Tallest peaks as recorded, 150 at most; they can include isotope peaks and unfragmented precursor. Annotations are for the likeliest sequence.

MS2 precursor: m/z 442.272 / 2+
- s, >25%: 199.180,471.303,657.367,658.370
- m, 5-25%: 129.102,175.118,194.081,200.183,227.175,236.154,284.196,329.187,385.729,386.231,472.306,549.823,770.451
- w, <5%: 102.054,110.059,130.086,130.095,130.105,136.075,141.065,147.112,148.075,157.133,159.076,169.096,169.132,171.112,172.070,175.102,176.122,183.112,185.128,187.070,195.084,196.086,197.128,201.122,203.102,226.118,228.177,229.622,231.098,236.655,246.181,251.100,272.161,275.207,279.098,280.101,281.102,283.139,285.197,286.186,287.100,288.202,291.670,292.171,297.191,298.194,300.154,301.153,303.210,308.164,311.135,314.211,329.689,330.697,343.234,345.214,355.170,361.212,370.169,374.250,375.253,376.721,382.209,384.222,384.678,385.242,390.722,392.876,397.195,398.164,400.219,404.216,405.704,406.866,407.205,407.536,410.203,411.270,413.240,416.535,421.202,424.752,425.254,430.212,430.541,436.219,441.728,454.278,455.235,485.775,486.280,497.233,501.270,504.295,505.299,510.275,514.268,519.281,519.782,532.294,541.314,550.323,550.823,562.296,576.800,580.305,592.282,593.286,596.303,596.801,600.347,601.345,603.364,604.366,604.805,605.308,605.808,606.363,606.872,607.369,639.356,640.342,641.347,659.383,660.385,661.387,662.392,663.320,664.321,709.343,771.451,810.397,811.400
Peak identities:
y1 +R: 175.118
y2 +K: 303.210
y3 +A: 374.250
y4 +P: 471.303
y4^2: 236.154
y5 +E: 600.347
y6 +G: 657.367
y6^2: 329.187
y7 +I: 770.451
y7^2: 385.729
b2 +LI: 227.175
b3 +G: 284.196
b4 +E: 413.240
y2-NH3: 286.186
y4-NH3: 454.278
y5-H2O^2: 291.670
y6-H2O: 639.356
y6-NH3: 640.342
y7-H2O^2: 376.721
a2: 199.180
a4: 385.242
int GE-CO: 159.076
int PA: 169.096
int IG: 171.112
int GE: 187.070
int PAK: 297.191
int IGE: 300.154
Imm-E: 102.054
y1 13C: 176.122
a2 13C: 200.183
b2 13C: 228.177
y4^2 13C: 236.655
b3 13C: 285.197
y5-H2O^2 13C: 292.171
int PAK 13C: 298.194
y6^2 13C: 329.689
y3 13C: 375.253
y7^2 13C: 386.231
y4 13C: 472.306
y5 13C: 601.345
y6-NH3 13C: 641.347
y6 13C: 658.370
y7 13C: 771.451
Best candidate: LIGEPAKR
Match confidence: firm, 99%
Mods: none
Chemical formula: C39H70N12O11
Theoretical neutral mass: 882.5287 Da
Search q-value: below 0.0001
Observed mass: 882.529 Da

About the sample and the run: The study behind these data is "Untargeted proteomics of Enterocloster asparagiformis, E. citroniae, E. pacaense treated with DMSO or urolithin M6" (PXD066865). Digestion was done with trypsin. Data were collected on Orbitrap Fusion.